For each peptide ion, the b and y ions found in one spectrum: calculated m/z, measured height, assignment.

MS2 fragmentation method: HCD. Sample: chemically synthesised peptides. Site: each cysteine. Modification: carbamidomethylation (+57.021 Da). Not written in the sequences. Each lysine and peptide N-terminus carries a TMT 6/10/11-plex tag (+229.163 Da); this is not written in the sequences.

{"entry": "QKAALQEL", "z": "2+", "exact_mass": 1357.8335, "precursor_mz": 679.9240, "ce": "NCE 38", "Mz": [132.102, 261.145, 358.229, 389.203, 429.284, 485.826, 549.855, 614.377, 715.487, 786.524, 857.561, 970.645, 1001.619, 1098.703], "ab": [90, 20, 180, 30, 949, 669, 999, 659, 70, 120, 200, 130, 70, 40], "annotation": ["y1", "y2", "b1", "y3", "b4^2", "b5^2", "b6^2", "b7^2", "b2", "b3", "b4", "b5", "y7", "b6"]}

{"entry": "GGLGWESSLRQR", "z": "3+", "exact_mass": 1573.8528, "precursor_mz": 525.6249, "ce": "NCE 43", "Mz": [175.119, 230.143, 286.685, 287.192, 303.178, 330.201, 344.213, 373.717, 438.238, 457.297, 459.279, 514.319, 531.278, 559.789, 616.331, 636.849, 644.841, 659.395, 700.398, 700.878, 746.427, 829.441, 875.469, 916.473, 1003.505, 1116.589, 1118.570], "ab": [450, 20, 40, 80, 190, 40, 340, 310, 30, 390, 20, 999, 30, 80, 20, 40, 40, 30, 250, 60, 50, 70, 20, 20, 10, 10, 20], "annotation": ["y1", "y3^2", "y4^2", "b1", "y2", "y5^2", "b2", "y6^2", "y7^2", "b3", "y3", "b4", "y8^2", "y9^2", "y10^2", "b10^2", "y11^2", "y5", "b5", "b11^2", "y6", "b6", "y7", "b7", "b8", "b9", "y9"]}

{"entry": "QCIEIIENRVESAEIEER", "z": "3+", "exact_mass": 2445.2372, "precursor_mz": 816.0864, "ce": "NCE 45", "Mz": [175.119, 304.162, 358.229, 433.204, 518.259, 546.288, 609.310, 631.344, 666.331, 675.331, 693.374, 746.368, 760.386, 807.430, 833.400, 843.936, 850.946, 873.470, 886.464, 950.985, 962.443, 986.554, 1061.511, 1115.597, 1229.640], "ab": [999, 689, 370, 70, 539, 180, 20, 260, 50, 40, 30, 70, 879, 50, 180, 20, 40, 290, 40, 30, 130, 70, 100, 40, 20], "annotation": ["y1", "y2", "b1", "y3", "b2", "y4", "y10^2", "b3", "y11^2", "y5", "b9^2", "y6", "b4", "b11^2", "y7", "y14^2", "b12^2", "b5", "b13^2", "b14^2", "y8", "b6", "y9", "b7", "b8"]}

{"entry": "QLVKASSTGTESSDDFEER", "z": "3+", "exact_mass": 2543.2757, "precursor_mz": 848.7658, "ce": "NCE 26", "Mz": [175.119, 304.162, 358.229, 464.323, 499.842, 543.358, 580.273, 586.874, 637.398, 665.908, 695.299, 716.432, 780.953, 824.470, 925.499, 983.012, 984.391, 987.958, 1056.547, 1121.068, 1185.589, 1271.502], "ab": [270, 490, 240, 140, 220, 220, 709, 260, 340, 190, 400, 300, 579, 220, 959, 999, 190, 190, 200, 539, 380, 130], "annotation": ["y1", "y2", "b1", "b4^2", "b5^2", "b6^2", "y4", "b7^2", "b8^2", "b9^2", "y5", "b10^2", "b11^2", "b12^2", "b14^2", "b15^2", "y8", "y16^2", "b16^2", "b17^2", "b18^2", "y11"]}

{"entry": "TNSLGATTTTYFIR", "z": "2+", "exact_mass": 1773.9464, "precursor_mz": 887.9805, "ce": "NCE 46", "Mz": [175.119, 288.203, 331.218, 435.271, 445.261, 532.293, 598.335, 645.377, 699.382, 702.398, 773.435, 800.430, 874.483, 901.478, 975.531, 1002.525, 1076.578, 1130.584, 1243.668, 1330.700], "ab": [999, 130, 410, 110, 390, 569, 100, 280, 70, 549, 410, 40, 150, 40, 40, 20, 20, 40, 20, 20], "annotation": ["y1", "y2", "b1", "y3", "b2", "b3", "y4", "b4", "y5", "b5", "b6", "y6", "b7", "y7", "b8", "y8", "b9", "y10", "y11", "y12"]}

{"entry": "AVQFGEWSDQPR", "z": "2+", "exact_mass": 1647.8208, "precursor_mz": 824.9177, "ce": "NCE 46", "Mz": [175.119, 272.172, 301.207, 400.230, 400.276, 515.257, 528.334, 602.289, 675.403, 732.424, 788.369, 861.467, 917.411, 974.433, 1121.501, 1249.560], "ab": [509, 280, 999, 340, 380, 20, 420, 30, 130, 130, 80, 160, 20, 30, 20, 20], "annotation": ["y1", "y2", "b1", "y3", "b2", "y4", "b3", "y5", "b4", "b5", "y6", "b6", "y7", "y8", "y9", "y10"]}

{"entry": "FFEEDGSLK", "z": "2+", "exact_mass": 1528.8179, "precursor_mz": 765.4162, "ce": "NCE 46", "Mz": [376.276, 377.239, 489.360, 524.307, 576.392, 633.413, 653.350, 748.440, 782.392, 877.483, 897.419, 954.441, 1006.525, 1041.473, 1153.594], "ab": [539, 999, 160, 380, 90, 340, 330, 80, 140, 50, 290, 100, 20, 50, 20], "annotation": ["y1", "b1", "y2", "b2", "y3", "y4", "b3", "y5", "b4", "y6", "b5", "b6", "y7", "b7", "y8"]}

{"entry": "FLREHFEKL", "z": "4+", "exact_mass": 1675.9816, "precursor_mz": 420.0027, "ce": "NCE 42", "Mz": [132.102, 304.847, 323.716, 377.239, 388.237, 434.257, 456.766, 489.360, 530.300, 594.822, 618.402, 646.424, 765.471, 775.466, 912.525], "ab": [111, 55, 647, 314, 666, 259, 999, 611, 55, 37, 148, 37, 19, 111, 37], "annotation": ["y1", "b5^3", "b3^2", "b1", "b4^2", "y8^3", "b5^2", "y2", "b6^2", "b7^2", "y3", "b3", "y4", "b4", "b5"]}

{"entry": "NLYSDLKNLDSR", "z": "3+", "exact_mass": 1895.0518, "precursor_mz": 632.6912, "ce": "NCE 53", "Mz": [175.119, 262.151, 344.213, 377.178, 457.297, 481.285, 490.262, 604.305, 620.361, 707.393, 822.419, 935.504], "ab": [370, 999, 539, 20, 210, 20, 10, 20, 50, 20, 110, 20], "annotation": ["y1", "y2", "b1", "y3", "b2", "y6^2", "y4", "y5", "b3", "b4", "b5", "b6"]}

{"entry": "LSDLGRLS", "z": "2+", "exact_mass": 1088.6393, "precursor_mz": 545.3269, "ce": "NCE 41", "Mz": [106.050, 219.134, 343.254, 375.235, 430.286, 432.257, 436.264, 492.806, 658.397, 660.367, 715.419, 747.400, 871.520], "ab": [70, 210, 440, 60, 280, 150, 999, 80, 589, 180, 649, 390, 30], "annotation": ["y1", "y2", "b1", "y3", "b2", "y4", "b6^2", "b7^2", "b4", "y6", "b5", "y7", "b6"]}

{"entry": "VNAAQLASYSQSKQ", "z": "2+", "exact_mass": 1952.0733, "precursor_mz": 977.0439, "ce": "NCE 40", "Mz": [147.076, 329.239, 443.282, 504.334, 514.319, 585.356, 591.366, 713.414, 719.425, 806.457, 826.498, 897.536, 969.520, 984.568, 1056.552, 1127.589, 1147.631, 1240.673], "ab": [70, 749, 829, 240, 759, 739, 420, 999, 140, 300, 370, 310, 130, 160, 180, 160, 40, 100], "annotation": ["y1", "b1", "b2", "y2", "b3", "b4", "y3", "b5", "y4", "y5", "b6", "b7", "y6", "b8", "y7", "y8", "b9", "y9"]}